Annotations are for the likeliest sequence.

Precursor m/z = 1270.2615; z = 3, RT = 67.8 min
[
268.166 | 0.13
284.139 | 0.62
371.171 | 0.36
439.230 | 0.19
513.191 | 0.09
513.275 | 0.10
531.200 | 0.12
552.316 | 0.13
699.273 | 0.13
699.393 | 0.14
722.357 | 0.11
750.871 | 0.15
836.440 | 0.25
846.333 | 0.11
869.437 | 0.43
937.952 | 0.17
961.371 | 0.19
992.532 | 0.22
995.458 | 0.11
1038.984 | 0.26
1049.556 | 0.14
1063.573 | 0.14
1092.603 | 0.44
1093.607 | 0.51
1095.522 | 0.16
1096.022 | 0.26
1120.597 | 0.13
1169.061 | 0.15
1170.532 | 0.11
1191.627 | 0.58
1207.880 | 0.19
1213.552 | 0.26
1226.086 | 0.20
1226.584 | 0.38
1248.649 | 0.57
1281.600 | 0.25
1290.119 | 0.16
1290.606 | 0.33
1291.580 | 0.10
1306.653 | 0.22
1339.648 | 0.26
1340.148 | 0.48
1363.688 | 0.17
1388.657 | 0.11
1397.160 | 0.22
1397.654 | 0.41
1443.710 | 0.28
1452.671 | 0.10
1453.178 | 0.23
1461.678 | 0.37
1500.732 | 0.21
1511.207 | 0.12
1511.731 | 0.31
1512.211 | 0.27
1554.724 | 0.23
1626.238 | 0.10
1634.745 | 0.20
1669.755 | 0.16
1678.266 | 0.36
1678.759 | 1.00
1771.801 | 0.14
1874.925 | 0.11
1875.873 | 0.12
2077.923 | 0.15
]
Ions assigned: y3 +YTR 439.230 | y4 +I 552.316 | y5 +F 699.393 | y6 +H 836.440 | y8 +GV 992.532 | y9 +A 1063.573 | y11 +GA 1191.627 | y12 +D 1306.653 | y13 +H[Carbamidomethyl] 1500.732 | y13^2 750.871 | y16^2 +C[Carbamidomethyl]TI 937.952 | y17^2 +D 995.458 | y18^2 +S 1038.984 | y19^2 +L 1095.522 | y20^2 +F 1169.061 | y21^2 +N 1226.086 | y22^2 +Q 1290.119 | y23^2 +V 1339.648 | y24^2 +D 1397.160 | y25^2 +E 1461.678 | y26^2 +V 1511.207 | y27^2 +S 1554.724 | y28^2 +C[Carbamidomethyl] 1634.745 | y29^2 +S 1678.266 | y31^3 +PW 1213.552 | b3 +GLP 268.166 | y22-NH3^2 1281.600 | y24-NH3^2 1388.657 | y25-H2O^2 1452.671 | y25-NH3^2 1453.178 | y28-NH3^2 1626.238 | y29-NH3^2 1669.755 | internal PW 284.139 | internal PWS 371.171 | internal PWSC[Carbamidomethyl] 531.200 | y19^2+i 1096.022 | y21^2+i 1226.584 | y23^2+i 1340.148 | y24^2+i 1397.654 | y29^2+i 1678.759
Rank 1: GLPWSC[Carbamidomethyl]SVEDVQNFLSDC[Carbamidomethyl]TIH[Carbamidomethyl]DGAAGVHFIYTR
Match probability: 0.45
Other candidates: GLPWSC[Carbamidomethyl]SVEDVQNFLSDC[Carbamidomethyl]TIHDGAAGVH[Carbamidomethyl]FIYTR (prob. 0.10); GLPWSC[Carbamidomethyl]SVEDVQNFLSDC[Carbamidomethyl]TIHD[Carbamidomethyl]GAAGVHFIYTR (prob. 0.05); another sequence or form (prob. 0.40)
Observed mass: 3807.763 Da

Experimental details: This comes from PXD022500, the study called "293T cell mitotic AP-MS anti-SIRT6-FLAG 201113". Sample species: Homo sapiens. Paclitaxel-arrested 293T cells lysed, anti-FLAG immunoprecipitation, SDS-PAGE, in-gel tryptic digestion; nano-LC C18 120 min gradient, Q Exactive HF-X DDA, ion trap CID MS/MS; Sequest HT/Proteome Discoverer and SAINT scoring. The sample: strain: HEK293T; material: cells; treatment: paclitaxel (mitotic arrest); time: mitosis; medium: DMEM with 10% fetal bovine serum; extract: anti-FLAG immunoprecipitation, in-gel digest. Enzyme: trypsin. Fragmented using HCD.